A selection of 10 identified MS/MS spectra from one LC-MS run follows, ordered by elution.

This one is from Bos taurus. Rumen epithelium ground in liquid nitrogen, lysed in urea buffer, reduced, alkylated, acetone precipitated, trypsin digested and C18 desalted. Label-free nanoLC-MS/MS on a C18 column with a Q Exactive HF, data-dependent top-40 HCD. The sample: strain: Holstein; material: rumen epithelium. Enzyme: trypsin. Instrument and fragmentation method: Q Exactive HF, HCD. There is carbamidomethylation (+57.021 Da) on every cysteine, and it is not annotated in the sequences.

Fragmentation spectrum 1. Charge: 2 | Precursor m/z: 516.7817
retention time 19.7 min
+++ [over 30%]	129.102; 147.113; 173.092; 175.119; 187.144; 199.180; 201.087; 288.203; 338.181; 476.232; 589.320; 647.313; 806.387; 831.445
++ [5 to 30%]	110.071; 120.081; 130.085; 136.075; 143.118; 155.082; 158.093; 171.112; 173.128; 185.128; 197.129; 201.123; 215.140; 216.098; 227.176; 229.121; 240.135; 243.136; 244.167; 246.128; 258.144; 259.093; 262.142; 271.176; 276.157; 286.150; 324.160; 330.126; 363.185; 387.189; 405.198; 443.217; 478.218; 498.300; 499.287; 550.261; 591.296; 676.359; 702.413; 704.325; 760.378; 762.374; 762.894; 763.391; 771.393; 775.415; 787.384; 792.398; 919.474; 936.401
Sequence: LISQLDTDK (0.99)
Modified residues: none; Precursor error: -1.0 ppm; Matched intensity: 24%; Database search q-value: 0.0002; Observed mass: 1031.549 Da
Fragment annotation: 129.102 y1-H2O; 130.085 y1-NH3; 147.113 y1; 199.180 a2; 227.176 b2; 262.142 y2; 363.185 y3; 478.218 y4; 591.296 y5; 806.387 y7; 919.474 y8

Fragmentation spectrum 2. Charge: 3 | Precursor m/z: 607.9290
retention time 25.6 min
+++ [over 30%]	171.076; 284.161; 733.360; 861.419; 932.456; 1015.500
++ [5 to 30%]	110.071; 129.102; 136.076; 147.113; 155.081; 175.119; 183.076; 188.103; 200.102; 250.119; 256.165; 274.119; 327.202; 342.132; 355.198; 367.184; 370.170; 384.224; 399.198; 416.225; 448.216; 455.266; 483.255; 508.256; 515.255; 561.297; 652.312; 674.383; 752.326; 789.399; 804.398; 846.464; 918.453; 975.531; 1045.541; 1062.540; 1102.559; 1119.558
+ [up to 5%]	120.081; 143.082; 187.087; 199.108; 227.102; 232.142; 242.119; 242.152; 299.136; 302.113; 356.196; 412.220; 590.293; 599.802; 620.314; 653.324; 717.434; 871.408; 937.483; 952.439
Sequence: DWQNYYYHHPQDR (0.90)
Modified residues: none; Precursor error: -0.2 ppm; Matched intensity: 11%; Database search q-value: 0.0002; Observed mass: 1820.765 Da
Fragment annotation: 110.071 imm H; 136.076 imm Y; 175.119 y1; 274.119 a2; 302.113 b2; 515.255 y4; 652.312 y5; 752.326 y11-NH3++; 952.439 y7

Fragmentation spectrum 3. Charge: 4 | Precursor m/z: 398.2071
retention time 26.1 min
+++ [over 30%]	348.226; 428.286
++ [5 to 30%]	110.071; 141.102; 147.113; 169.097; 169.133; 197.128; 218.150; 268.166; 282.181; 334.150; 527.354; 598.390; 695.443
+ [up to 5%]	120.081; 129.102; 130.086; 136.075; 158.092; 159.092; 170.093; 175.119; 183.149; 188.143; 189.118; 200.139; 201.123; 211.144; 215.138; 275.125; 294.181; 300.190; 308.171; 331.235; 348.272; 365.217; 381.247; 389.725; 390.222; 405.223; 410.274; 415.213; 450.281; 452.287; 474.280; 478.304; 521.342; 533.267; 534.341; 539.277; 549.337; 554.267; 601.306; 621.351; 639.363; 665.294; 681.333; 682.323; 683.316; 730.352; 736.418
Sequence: VHAPPINMESVHMK (0.90)
Modified residues: none; Precursor error: +8.7 ppm; Matched intensity: 7%; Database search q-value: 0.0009; Observed mass: 1588.799 Da
Fragment annotation: 110.071 imm H; 129.102 y1-H2O; 130.086 y1-NH3; 147.113 y1; 308.171 b3; 405.223 b4; 415.213 y3; 601.306 y5; 730.352 y6

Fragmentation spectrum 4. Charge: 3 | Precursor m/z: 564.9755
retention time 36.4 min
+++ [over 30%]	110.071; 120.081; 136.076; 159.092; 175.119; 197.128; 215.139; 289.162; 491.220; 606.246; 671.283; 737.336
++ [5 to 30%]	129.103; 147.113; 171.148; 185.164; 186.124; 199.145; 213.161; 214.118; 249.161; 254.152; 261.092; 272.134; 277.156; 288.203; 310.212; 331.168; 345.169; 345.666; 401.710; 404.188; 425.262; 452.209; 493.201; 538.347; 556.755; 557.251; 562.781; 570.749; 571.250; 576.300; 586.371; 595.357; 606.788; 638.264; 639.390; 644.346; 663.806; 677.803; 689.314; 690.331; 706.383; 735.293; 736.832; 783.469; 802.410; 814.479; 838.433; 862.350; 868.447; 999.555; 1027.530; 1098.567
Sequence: KPGVNVASDWTIHLR (0.99)
Modified residues: none; Precursor error: -3.6 ppm; Matched intensity: 18%; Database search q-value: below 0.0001; Observed mass: 1691.905 Da
Fragment annotation: 110.071 imm H; 159.092 imm W; 175.119 y1; 288.203 y2; 425.262 y3; 538.347 y4; 595.357 b6; 639.390 y5; 868.447 b9; 1027.530 y8; 1098.567 y9

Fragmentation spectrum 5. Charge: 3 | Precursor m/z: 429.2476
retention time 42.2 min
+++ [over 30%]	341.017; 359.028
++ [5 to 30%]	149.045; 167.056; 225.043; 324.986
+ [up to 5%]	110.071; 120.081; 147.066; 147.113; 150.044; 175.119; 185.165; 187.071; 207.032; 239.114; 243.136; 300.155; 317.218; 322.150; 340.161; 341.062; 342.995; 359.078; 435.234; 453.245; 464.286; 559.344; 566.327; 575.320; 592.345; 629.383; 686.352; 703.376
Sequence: THTLLQQFGLK (0.90)
Modified residues: none; Precursor error: +1.5 ppm; Matched intensity: 13%; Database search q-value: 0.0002; Observed mass: 1284.721 Da
Fragment annotation: 110.071 imm H; 120.081 imm F; 147.113 y1; 239.114 b2; 317.218 y3; 322.150 b3-H2O; 340.161 b3; 435.234 b4-H2O; 453.245 b4; 464.286 y4; 566.327 b5; 575.320 y5-NH3; 592.345 y5; 703.376 y6-NH3

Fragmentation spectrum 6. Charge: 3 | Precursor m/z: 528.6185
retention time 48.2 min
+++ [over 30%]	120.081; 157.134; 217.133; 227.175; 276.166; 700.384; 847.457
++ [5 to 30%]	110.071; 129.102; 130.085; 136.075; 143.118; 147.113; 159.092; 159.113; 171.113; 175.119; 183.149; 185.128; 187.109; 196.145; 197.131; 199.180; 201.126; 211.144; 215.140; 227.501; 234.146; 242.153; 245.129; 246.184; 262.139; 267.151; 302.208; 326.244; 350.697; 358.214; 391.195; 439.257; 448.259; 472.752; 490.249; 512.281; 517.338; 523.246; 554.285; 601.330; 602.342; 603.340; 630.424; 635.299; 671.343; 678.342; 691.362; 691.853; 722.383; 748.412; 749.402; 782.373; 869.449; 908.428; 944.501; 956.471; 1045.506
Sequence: ALQLLHCFPLDTR (0.99)
Modified residues: only the fixed ones; Precursor error: +3.0 ppm; Matched intensity: 29%; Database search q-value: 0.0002; Observed mass: 1582.834 Da
Fragment annotation: 110.071 imm H; 120.081 imm F; 157.134 a2; 175.119 y1; 185.128 b2; 276.166 y2; 391.195 y3; 523.246 y8++; 601.330 y5; 691.362 y11-H2O++; 691.853 y11-NH3++; 748.412 y6; 908.428 y7; 1045.506 y8
Likely interfering peptide: LPFPIIDDK (2+), giving 147.113 y1; 211.144 b2; 262.139 y2; 358.214 b3; 490.249 y4; 700.384 y6; 847.457 y7

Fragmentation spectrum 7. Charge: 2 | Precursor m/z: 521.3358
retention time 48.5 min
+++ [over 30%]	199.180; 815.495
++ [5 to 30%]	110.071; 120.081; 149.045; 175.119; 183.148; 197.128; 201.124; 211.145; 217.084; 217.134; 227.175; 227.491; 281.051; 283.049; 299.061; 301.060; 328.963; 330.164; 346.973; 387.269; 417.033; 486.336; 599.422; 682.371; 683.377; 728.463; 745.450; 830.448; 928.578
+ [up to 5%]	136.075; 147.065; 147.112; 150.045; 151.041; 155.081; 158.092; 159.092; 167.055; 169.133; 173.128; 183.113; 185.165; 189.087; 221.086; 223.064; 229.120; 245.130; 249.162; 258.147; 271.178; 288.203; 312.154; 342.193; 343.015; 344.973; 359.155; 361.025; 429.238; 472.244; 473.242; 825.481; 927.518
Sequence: LLSELVVLR (0.99)
Modified residues: none; Precursor error: -2.2 ppm; Matched intensity: 46%; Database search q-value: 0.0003; Observed mass: 1040.657 Da
Fragment annotation: 158.092 y1-NH3; 173.128 internal-LS-CO; 175.119 y1; 183.113 internal-LS-H2O; 199.180 a2; 201.124 internal-LS; 227.175 b2; 271.178 y2-NH3; 288.203 y2; 312.154 internal-LSE-H2O; 330.164 internal-LSE; 387.269 y3; 486.336 y4; 599.422 y5; 728.463 y6; 815.495 y7; 928.578 y8

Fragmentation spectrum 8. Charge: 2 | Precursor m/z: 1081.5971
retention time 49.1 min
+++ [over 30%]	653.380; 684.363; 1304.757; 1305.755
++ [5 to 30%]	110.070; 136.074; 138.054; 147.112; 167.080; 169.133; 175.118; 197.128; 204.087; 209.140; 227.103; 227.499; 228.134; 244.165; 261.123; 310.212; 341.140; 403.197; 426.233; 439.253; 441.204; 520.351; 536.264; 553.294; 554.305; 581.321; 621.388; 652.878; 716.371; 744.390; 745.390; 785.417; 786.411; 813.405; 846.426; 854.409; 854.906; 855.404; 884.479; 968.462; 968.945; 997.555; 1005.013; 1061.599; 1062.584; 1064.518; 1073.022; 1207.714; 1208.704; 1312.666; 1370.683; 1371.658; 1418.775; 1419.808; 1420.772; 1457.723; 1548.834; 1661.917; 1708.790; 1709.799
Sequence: AAYPVLENPPLIVTPSQQPK (0.99)
Modified residues: none; Precursor error: +0.6 ppm; Matched intensity: 46%; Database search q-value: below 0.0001; Observed mass: 2161.180 Da
Fragment annotation: 136.074 imm Y; 147.112 y1; 244.165 y2; 310.212 internal-PVL; 403.197 b4; 439.253 internal-PVLE; 441.204 internal-PSQQ; 553.294 internal-PVLEN; 652.878 y12++; 684.363 y6; 744.390 b7; 785.417 y7; 884.479 y8; 997.555 y9; 1207.714 y11; 1304.757 y12; 1305.755 y12 M+1; 1418.775 y13

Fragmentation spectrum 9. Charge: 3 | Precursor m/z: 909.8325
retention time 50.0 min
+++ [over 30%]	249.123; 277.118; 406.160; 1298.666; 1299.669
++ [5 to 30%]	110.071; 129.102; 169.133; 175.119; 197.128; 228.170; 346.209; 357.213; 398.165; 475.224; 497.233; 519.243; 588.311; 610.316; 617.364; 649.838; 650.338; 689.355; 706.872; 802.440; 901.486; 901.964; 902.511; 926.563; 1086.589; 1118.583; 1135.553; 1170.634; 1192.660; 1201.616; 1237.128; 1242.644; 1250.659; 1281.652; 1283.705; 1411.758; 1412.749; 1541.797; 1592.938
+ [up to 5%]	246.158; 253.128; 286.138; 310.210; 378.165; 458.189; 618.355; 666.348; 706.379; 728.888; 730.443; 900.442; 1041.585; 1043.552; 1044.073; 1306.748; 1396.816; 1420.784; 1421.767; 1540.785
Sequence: VKEWVNQNHPVLLEDPVLSAIAQK (0.90)
Modified residues: none; Precursor error: +0.0 ppm; Matched intensity: 15%; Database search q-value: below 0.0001; Observed mass: 2726.476 Da
Fragment annotation: 110.071 imm H; 129.102 y1-H2O; 228.170 b2; 346.209 y3; 357.213 b3; 617.364 y6; 666.348 b11++; 730.443 y7; 926.563 y9; 1041.585 y10; 1043.552 y19++; 1135.553 b9; 1170.634 y11; 1250.659 y22++; 1283.705 y12; 1396.816 y13; 1592.938 y15

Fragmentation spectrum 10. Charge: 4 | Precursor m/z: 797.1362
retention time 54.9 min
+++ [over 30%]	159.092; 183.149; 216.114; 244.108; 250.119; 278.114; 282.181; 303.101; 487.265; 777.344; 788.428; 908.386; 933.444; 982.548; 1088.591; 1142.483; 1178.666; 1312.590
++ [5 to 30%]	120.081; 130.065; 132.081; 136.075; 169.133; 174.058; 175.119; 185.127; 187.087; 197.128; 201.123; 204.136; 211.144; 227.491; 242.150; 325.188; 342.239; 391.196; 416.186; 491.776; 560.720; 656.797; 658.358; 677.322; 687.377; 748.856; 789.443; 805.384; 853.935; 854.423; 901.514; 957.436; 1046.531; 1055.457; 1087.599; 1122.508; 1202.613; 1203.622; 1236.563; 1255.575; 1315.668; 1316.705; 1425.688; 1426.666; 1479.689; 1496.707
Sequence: GWNTLGAHSGPTWNPIAIGISFMGNYMHR (0.90)
Modified residues: none; Precursor error: +1.0 ppm; Matched intensity: 39%; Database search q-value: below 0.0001; Observed mass: 3184.516 Da
Fragment annotation: 120.081 imm F; 136.075 imm Y; 159.092 imm W; 175.119 y1; 216.114 a2; 242.150 internal-LGA; 244.108 b2; 282.181 internal-PIA; 325.188 internal-NPI; 656.797 y11++; 748.856 y13++; 777.344 y6; 853.935 y15++; 908.386 y7; 1055.457 y8; 1142.483 y9; 1255.575 y10; 1312.590 y11; 1425.688 y12; 1479.689 b14; 1496.707 y13
Likely interfering peptide: NYLDWLTSIPWGK (2+), giving 204.136 y2; 278.114 b2; 391.196 b3; 487.265 y4; 788.428 y7; 805.384 b6; 901.514 y8; 1087.599 y9